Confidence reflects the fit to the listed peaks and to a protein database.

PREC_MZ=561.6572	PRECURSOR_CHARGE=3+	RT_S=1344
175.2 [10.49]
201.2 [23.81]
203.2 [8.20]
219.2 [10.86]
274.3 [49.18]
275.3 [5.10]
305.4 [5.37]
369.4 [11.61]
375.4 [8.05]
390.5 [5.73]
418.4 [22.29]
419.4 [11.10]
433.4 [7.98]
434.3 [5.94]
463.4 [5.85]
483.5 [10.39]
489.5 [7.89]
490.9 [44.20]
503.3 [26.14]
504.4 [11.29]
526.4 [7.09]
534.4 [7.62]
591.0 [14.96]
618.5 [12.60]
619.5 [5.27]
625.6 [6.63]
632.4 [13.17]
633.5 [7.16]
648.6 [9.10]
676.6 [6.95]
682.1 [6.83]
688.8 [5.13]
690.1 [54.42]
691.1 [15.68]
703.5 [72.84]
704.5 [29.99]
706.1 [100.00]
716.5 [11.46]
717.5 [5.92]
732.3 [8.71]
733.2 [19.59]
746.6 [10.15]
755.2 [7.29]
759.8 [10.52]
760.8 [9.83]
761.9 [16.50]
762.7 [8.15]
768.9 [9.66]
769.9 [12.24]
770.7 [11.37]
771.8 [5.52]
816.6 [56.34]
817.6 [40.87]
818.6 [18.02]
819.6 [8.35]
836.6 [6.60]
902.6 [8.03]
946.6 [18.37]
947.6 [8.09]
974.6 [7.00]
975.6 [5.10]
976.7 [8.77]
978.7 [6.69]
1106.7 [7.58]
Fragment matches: {"y1+ +R": 175.2, "y4+ +SLQ": 503.3, "y5+ +E": 632.4, "y6+ +A": 703.5, "y8+ +QD": 946.6, "b1++ +[+304.2054]-K[+304.2054]": 369.4, "b2++ +Q": 433.4, "b3++ +D": 490.9, "b4++ +A": 526.4, "b5++ +E": 591.0, "b8++ +SLQ": 755.2, "b6-H2O++": 625.6, "b7-H2O++": 682.1, "y4+ isotope": 504.4, "y5+ isotope": 633.5, "y6+ isotope": 704.5, "y8+ isotope": 947.6}
First choice: [+304.2054]-K[+304.2054]QDAESLQR (0.99)
Elemental formula: C57[13C]14H123N21[15N]2O23
Bond coverage: 6 of 8
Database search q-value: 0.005
Stretches of unproven order: S6-Q8

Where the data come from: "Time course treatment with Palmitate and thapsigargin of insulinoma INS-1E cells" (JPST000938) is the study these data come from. The sample is from Rattus rattus. Conditions of this sample: material: INS-1E insulinoma cells; strain: INS-1E. Enzyme: trypsin. For these measurements the instrument was LTQ Orbitrap Velos and fragmentation was done by CID. MS2 resolution: low (0.5 m/z tolerance).